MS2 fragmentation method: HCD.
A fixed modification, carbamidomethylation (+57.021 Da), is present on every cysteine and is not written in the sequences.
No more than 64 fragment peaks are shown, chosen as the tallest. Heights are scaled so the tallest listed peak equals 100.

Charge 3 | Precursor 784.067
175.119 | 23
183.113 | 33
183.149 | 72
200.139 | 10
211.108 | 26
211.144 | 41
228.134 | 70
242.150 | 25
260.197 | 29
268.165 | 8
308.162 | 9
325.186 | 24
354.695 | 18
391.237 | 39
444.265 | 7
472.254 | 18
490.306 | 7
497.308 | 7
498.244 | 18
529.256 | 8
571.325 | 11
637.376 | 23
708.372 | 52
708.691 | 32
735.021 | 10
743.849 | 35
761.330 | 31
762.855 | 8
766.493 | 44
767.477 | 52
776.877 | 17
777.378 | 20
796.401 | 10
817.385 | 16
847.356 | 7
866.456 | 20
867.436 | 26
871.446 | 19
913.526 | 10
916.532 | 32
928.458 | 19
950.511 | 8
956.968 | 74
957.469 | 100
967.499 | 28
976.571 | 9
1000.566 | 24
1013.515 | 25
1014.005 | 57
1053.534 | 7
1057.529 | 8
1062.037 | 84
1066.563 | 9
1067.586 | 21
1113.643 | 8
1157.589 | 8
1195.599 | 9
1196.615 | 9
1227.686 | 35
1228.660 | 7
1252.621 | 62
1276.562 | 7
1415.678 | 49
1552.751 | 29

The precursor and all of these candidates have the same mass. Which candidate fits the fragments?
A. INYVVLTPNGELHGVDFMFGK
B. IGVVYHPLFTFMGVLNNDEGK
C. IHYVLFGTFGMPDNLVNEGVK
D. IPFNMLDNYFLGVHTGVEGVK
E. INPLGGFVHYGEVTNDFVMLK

Choice E (INPLGGFVHYGEVTNDFVMLK). Matched b and y ions stand at 2 for A, 0 for B, 0 for C, 2 for D and 18 for E.

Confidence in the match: 99%
Fragment matches:
y2	260.20
y3	391.24
y4	490.31
y5	637.38
y7	866.46
y8	967.50
y9	1066.56
y10	1195.60
y11	1252.62
y12	1415.68
y13	1552.75
y13^2+	776.88
y16^2+	928.46
y17^2+	956.97
y18^2+	1013.52
y19^2+	1062.04
b2	228.13
b3	325.19
y19-NH3^2+	1053.53
b2-NH3	211.11
b3-NH3	308.16
a2	200.14
internal-PL-CO	183.15
internal-PL	211.14
internal-PLG	268.17
internal-PLGGF	472.25
internal-PLGGFV	571.33
y13^2+ isotope	777.38
y17^2+ isotope	957.47